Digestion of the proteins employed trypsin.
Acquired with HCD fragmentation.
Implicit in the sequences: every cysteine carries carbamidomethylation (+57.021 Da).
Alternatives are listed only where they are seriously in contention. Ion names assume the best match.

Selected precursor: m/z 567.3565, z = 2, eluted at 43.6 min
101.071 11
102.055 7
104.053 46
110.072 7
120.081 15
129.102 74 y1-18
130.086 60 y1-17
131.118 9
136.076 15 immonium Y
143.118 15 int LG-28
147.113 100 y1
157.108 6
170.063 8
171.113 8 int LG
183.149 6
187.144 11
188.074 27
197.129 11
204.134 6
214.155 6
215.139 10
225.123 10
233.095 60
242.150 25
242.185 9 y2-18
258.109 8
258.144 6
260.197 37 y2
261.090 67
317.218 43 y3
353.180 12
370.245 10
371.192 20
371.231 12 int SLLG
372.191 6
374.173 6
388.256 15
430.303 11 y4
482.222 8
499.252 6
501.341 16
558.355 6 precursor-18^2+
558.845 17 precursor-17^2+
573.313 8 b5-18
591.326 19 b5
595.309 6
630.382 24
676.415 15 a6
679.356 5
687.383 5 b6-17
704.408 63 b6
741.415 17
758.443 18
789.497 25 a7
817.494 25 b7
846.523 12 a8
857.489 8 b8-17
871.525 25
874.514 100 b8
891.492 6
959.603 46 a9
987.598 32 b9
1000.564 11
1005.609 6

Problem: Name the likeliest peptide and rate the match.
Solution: RIAYSLLGLK - high
Probable second peptide in the scan: MELQEIQLK/2 at m/z 566.31, with b2 261.090, b3 374.173, y3 388.256, y4 501.341, y5 630.382, y6 758.443, y7 871.525, y8 1000.564